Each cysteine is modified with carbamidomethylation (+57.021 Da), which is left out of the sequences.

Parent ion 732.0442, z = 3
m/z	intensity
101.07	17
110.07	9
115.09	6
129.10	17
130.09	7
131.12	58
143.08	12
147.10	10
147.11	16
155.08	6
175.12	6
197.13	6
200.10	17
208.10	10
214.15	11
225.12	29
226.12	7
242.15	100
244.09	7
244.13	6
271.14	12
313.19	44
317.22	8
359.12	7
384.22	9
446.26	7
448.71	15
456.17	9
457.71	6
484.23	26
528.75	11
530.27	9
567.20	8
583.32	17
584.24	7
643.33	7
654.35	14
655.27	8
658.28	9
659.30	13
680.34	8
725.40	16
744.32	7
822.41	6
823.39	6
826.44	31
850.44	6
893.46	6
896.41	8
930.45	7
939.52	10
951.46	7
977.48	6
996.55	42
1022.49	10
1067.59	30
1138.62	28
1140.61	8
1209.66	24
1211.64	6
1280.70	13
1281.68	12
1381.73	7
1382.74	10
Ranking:
* LQAAQDDATAAAAGLTAAHEAVK [secure]
Molecular formula: C92H152N28O34
Explained intensity: 66%
Backbone bonds with an ion: 17 of 22
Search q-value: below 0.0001
Observed mass: 2193.111 Da
Order not shown by the fragments: L1-Q2, Q5-A8, A21-V22
Assignments: 101.07 = imm Q, 110.07 = imm H, 115.09 = internal AA-CO, 129.10 = y1-H2O, 130.09 = y1-NH3, 143.08 = internal AA, 147.11 = y1, 200.10 = internal QA, 214.15 = a2, 225.12 = b2-NH3, 226.12 = internal ATA-H2O, 242.15 = b2, 244.09 = internal QD, 244.13 = internal ATA, 271.14 = internal QAA, 313.19 = b3, 317.22 = y3, 359.12 = internal QDD, 384.22 = b4, 446.26 = y4, 583.32 = y5, 654.35 = y6, 725.40 = y7, 826.44 = y8, 896.41 = b9-H2O, 930.45 = b20-H2O 2+, 939.52 = y9, 996.55 = y10, 1067.59 = y11, 1138.62 = y12, 1209.66 = y13, 1280.70 = y14, 1381.73 = y15, 1382.74 = y15 isotope

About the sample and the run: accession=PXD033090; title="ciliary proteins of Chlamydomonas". The analysed material came from Chlamydomonas reinhardtii. The sample: strain: 21gr (CC-1690, mt+); genotype: wild type; material: cilia. Protease: trypsin. Setup: Q Exactive HF, HCD.